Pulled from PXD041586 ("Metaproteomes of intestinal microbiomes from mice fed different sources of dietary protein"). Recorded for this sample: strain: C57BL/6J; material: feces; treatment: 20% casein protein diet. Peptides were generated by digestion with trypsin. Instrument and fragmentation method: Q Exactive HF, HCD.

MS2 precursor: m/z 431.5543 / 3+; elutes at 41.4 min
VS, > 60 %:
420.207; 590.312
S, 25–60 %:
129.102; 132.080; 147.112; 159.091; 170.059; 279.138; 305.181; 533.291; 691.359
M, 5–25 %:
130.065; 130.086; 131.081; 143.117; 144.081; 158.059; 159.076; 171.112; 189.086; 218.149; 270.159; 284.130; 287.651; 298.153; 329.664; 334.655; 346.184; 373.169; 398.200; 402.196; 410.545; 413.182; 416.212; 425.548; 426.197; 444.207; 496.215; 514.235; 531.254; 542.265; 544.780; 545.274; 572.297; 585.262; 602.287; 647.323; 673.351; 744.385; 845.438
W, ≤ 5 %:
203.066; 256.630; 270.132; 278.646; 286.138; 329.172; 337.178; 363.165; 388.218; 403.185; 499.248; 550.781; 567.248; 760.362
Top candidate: WKDTATGLDSAK
Match confidence: 0.99
Molecular formula: C56H89N15O20 | Error: +0.2 ppm | Bond coverage: 8 of 11 | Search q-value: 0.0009 | Order taken from the database: W1-T4
Annotated peaks:
| m/z | ion |
|---|---|
| 147.112 | y1 |
| 218.149 | y2 |
| 305.181 | y3 |
| 420.207 | y4 |
| 533.291 | y5 |
| 590.312 | y6 |
| 691.359 | y7 |
| 346.184 | y7++ |
| 531.254 | b4 |
| 602.287 | b5 |
| 760.362 | b7 |
| 129.102 | y1-H2O |
| 130.086 | y1-NH3 |
| 402.196 | y4-H2O |
| 403.185 | y4-NH3 |
| 572.297 | y6-H2O |
| 673.351 | y7-H2O |
| 337.178 | y7-H2O++ |
| 744.385 | y8-H2O |
| 845.438 | y9-H2O |
| 544.780 | y11-H2O++ |
| 545.274 | y11-NH3++ |
| 298.153 | b2-NH3 |
| 413.182 | b3-NH3 |
| 585.262 | b5-NH3 |
| 425.548 | p-H2O+++ |
| 131.081 | TG-CO internal |
| 143.117 | GL-CO internal |
| 159.076 | TG internal |
| 171.112 | GL internal |
| 203.066 | DS internal |
| 286.138 | GLD internal |
| 373.169 | GLDS internal |
| 416.212 | KDTA internal |
| 159.091 | imm. W |